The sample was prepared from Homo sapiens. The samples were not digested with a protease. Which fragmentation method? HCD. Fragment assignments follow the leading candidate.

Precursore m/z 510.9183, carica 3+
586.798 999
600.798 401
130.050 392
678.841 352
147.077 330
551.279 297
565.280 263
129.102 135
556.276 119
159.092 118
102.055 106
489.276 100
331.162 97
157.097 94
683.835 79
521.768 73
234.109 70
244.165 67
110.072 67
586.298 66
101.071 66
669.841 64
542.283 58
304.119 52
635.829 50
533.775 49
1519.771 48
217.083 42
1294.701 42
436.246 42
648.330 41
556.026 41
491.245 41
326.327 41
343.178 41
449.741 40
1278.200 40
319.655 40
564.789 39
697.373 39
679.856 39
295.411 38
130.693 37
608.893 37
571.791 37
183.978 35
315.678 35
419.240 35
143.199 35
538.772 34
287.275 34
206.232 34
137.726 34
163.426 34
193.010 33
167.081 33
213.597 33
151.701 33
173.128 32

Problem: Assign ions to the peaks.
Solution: [(147.077, "y1"), (234.109, "y2"), (331.162, "y3"), (343.178, "b5++"), (449.741, "b7++"), (521.768, "b9++"), (565.280, "b10++"), (600.798, "b11++"), (130.050, "y1-NH3"), (217.083, "y2-NH3"), (556.276, "b10-H2O++"), (683.835, "b13-H2O++"), (101.071, "Q immonium"), (159.092, "W immonium")]

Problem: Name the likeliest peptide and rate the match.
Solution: WDRNLGRGSSAPSQ
ID confidence: secure, 99%

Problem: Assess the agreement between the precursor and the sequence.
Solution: That is an error of -0.3 ppm, since the calculated m/z is 510.9184.

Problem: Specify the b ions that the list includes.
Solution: b5, b7, b9, b10 and b11.

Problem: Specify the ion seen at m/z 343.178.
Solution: For m/z 343.178, the assignment is b5++: the first 5 residues (WDRNL), charge 2+.

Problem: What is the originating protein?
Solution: Bcl2-associated agonist of cell death (BAD, Q92934), residues 155 to 168.